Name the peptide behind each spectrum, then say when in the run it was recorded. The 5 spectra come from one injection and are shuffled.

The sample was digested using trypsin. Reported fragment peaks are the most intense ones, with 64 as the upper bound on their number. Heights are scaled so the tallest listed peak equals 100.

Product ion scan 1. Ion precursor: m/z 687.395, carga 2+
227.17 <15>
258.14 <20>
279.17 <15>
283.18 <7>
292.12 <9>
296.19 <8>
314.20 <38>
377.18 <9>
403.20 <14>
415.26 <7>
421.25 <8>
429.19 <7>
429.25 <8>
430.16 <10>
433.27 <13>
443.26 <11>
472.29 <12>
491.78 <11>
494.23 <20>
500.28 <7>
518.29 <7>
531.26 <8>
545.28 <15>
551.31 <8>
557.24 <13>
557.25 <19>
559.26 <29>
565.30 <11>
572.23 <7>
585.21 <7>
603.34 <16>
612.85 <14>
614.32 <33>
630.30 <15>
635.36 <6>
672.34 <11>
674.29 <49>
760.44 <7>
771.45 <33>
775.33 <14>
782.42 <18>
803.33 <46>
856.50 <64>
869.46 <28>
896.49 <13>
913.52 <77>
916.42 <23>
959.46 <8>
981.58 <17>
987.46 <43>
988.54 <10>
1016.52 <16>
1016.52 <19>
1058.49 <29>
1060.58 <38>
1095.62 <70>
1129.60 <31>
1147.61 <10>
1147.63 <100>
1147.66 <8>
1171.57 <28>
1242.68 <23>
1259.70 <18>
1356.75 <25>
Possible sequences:
* IISFGPRPLNFL (prob. 0.99)
What each peak is:
1147.63 → y(10)
913.52 → y(8)
1095.62 → b(10)
856.50 → y(7)
314.20 → b(3)
1060.58 → y(9)
771.45 → b(7)
1129.60 → y(10)-H2O
1242.68 → b(11)
981.58 → b(9)
603.34 → y(5)
227.17 → b(2)
279.17 → y(2)
612.85 → b(11)-H2O^2+
896.49 → y(8)-NH3
565.30 → y(10)-H2O^2+
443.26 → b(4)-H2O
296.19 → b(3)-H2O
500.28 → b(5)-H2O
518.29 → b(5)
Elution time: 79.2 minutes

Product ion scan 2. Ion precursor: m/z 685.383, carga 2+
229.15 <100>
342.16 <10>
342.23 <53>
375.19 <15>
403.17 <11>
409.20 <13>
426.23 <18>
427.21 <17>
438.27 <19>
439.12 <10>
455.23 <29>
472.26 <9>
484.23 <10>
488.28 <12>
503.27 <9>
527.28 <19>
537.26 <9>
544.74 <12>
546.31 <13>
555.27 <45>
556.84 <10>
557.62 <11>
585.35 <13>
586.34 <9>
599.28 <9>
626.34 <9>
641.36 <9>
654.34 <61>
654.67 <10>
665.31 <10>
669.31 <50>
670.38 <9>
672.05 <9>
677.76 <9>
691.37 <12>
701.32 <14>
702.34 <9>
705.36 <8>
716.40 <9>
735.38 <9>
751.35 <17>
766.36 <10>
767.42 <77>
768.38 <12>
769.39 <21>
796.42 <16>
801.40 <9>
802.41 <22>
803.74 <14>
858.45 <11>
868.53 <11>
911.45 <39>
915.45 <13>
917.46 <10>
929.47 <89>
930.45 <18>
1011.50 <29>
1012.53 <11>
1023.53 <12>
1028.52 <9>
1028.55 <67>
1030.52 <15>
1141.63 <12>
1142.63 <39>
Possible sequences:
* FLNPITDGAVLPI (prob. 0.99)
What each peak is:
929.47 → b(9)
767.42 → y(8)-H2O
1028.55 → b(10)
342.23 → y(3)
911.45 → b(9)-H2O
1011.50 → b(10)-NH3
455.23 → b(4)-NH3
585.35 → b(5)
1141.63 → b(11)
858.45 → b(8)
801.40 → b(7)
472.26 → b(4)
Elution time: 93.2 minutes

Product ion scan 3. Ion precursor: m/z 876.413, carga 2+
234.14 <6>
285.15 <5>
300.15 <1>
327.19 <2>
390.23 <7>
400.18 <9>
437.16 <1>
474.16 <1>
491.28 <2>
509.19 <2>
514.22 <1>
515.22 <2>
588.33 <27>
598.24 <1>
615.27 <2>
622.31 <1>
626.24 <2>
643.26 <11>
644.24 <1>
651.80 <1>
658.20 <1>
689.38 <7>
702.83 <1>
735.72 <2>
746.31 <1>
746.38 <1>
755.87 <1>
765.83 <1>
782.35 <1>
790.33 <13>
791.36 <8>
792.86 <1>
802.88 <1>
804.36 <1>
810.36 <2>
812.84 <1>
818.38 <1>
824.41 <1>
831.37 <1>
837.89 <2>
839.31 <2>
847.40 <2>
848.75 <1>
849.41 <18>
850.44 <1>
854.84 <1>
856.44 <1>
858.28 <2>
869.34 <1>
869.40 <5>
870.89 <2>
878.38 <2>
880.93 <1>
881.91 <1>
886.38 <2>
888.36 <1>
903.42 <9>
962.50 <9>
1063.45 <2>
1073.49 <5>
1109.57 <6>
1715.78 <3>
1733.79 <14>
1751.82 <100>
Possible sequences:
* [Carbamidomethyl]-LNDNEFLC[Carbamidomethyl]TPTGVSK (prob. 0.90)
What each peak is:
1751.82 → prec
588.33 → y(6)
849.41 → y(8)
790.33 → b(6)
643.26 → b(5)
400.18 → b(3)
962.50 → y(9)
903.42 → b(7)
791.36 → y(14)^2+
689.38 → y(7)
390.23 → y(4)
234.14 → y(2)
1109.57 → y(10)
285.15 → b(2)
491.28 → y(5)
886.38 → b(7)-NH3
626.24 → b(5)-NH3
1063.45 → b(8)
615.27 → a(5)
514.22 → b(4)
782.35 → y(14)-H2O^2+
300.15 → TPT internal
Elution time: 44.2 minutes

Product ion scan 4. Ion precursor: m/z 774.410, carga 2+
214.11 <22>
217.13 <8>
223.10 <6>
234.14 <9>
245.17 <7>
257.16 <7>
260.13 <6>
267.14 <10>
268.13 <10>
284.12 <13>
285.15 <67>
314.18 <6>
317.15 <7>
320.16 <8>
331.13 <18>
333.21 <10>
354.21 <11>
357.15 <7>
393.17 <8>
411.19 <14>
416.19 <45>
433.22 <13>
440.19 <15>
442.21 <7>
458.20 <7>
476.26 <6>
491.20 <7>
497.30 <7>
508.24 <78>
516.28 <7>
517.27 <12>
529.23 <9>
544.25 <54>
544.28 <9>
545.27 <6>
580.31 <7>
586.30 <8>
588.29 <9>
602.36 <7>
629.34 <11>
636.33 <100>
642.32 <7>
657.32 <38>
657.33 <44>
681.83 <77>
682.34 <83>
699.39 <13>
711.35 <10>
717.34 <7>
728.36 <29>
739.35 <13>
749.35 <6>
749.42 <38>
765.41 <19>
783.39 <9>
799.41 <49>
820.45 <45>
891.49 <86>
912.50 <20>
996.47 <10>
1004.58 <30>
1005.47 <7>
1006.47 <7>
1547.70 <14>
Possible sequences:
* NVAMQIAALKPQYT (prob. 0.99)
What each peak is:
636.33 → y(5)
891.49 → y(8)
508.24 → y(4)
285.15 → b(3)
544.25 → b(5)
799.41 → b(8)
820.45 → y(7)
416.19 → b(4)
657.33 → b(6)
749.42 → y(6)
1004.58 → y(9)
728.36 → b(7)
912.50 → b(9)
765.41 → prec-H2O^2+
411.19 → y(3)
517.27 → KPQY internal
629.34 → a(6)
711.35 → b(7)-NH3
267.14 → b(3)-H2O
268.13 → b(3)-NH3
393.17 → y(3)-H2O
257.16 → a(3)
491.20 → y(4)-NH3
Elution time: 53.9 minutes

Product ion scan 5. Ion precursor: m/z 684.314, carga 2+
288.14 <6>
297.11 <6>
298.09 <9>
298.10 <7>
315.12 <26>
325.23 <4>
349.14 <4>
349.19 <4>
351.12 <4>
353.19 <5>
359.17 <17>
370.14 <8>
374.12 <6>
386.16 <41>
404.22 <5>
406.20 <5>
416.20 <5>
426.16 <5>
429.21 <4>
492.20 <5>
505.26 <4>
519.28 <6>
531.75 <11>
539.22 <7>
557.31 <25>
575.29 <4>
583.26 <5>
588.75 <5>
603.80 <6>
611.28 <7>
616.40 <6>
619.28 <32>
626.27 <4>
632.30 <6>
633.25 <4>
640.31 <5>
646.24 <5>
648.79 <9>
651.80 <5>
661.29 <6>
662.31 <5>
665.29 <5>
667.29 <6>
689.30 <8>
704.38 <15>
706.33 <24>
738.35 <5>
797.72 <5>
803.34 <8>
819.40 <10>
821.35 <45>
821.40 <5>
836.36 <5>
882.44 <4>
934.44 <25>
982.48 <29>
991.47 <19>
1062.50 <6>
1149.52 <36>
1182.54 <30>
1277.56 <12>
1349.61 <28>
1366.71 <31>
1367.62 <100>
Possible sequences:
* FASAGLDSGSNWR (prob. 0.99)
What each peak is:
821.35 → y(7)
1149.52 → y(11)
619.28 → y(5)
934.44 → y(8)
706.33 → y(6)
991.47 → y(9)
359.17 → b(4)-H2O
531.75 → y(10)^2+
689.30 → y(6)-NH3
803.34 → y(7)-H2O
288.14 → b(3)-H2O
1062.50 → y(10)
662.31 → b(7)
Elution time: 31.2 minutes